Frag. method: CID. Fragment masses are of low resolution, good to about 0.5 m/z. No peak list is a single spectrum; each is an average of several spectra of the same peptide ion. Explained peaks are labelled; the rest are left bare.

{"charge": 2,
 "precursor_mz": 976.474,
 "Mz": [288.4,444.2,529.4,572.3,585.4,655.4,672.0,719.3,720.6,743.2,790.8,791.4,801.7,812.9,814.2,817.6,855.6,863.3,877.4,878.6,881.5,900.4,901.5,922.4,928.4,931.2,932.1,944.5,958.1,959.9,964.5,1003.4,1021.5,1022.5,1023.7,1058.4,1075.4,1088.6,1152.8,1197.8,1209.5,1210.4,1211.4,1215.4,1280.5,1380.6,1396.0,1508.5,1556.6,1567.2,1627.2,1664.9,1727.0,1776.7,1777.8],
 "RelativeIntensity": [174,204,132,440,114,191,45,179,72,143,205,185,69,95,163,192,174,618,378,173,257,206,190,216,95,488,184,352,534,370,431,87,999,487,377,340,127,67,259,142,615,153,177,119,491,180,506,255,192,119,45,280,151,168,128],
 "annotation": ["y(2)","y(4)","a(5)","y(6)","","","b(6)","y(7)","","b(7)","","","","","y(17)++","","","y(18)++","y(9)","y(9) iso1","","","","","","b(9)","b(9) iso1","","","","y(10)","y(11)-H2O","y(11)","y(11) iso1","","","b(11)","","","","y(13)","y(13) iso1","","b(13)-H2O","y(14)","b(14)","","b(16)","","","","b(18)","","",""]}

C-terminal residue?
R = arginine.

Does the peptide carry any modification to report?
Yes: carbamidomethylation on C5 and oxidation on M14.

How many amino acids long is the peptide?
Residues: 20.

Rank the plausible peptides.
1. IIVAC[+57.0215]DAGMGSSAM[+15.9949]GAGVLR (very strong, 99%)

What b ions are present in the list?
b6, b7, b9, b11, b14, b16 and b18.